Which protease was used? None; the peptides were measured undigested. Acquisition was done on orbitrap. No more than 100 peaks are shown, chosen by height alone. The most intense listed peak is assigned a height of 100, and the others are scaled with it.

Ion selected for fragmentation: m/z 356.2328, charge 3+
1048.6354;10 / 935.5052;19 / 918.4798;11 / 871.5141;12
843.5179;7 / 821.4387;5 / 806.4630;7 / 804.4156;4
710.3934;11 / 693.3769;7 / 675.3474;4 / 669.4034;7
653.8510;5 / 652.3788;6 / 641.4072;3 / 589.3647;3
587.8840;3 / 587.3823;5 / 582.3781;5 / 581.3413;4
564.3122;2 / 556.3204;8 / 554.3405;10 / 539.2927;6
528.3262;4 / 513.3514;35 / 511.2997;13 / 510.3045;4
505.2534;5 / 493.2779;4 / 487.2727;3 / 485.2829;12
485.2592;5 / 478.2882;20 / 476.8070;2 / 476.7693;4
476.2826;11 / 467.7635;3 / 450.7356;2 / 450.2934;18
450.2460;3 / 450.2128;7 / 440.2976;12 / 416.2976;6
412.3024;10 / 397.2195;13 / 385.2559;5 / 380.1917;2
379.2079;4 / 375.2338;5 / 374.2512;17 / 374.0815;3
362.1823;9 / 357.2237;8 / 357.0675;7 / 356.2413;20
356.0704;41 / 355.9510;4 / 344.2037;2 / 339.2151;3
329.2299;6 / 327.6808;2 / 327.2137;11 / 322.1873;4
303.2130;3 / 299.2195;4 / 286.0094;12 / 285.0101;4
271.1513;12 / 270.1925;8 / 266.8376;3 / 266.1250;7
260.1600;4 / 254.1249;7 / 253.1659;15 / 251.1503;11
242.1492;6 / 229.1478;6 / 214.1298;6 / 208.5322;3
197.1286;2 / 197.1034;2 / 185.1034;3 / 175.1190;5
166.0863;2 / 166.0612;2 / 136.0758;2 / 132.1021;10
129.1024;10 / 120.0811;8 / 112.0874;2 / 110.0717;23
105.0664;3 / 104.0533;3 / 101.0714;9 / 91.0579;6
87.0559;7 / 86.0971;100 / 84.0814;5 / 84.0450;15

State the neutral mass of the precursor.
1065.677 Da [(m/z − 1.00728) × 3].

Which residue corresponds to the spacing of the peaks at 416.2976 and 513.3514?
Measured gap 97.0538 versus residue mass 97.0528: a match to proline (P).

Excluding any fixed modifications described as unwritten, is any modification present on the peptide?
None to report.

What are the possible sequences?
GRILNPLRK
Confidence in the match: 0.99
Could also be: nothing close

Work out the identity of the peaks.
84.0814 [immonium K-17], 86.0971 [immonium L/I], 87.0559 [immonium N], 112.0874 [immonium R-17], 129.1024 [y1-18], 197.1034 [b2-17], 214.1298 [b2], 299.2195 [a3], 303.2130 [y2], 327.2137 [b3], 412.3024 [a4], 416.2976 [y3], 440.2976 [b4], 513.3514 [y4], 554.3405 [b5]
Probable co-eluting peptide: IRSQAIHQL/3 at m/z 355.88, with 132.1021 [y1], 260.1600 [y2], 270.1925 [b2], 357.2237 [b3], 397.2195 [y3], 485.2829 [b4], 510.3045 [y4], 556.3204 [b5], 581.3413 [y5], 669.4034 [b6], 806.4630 [b7]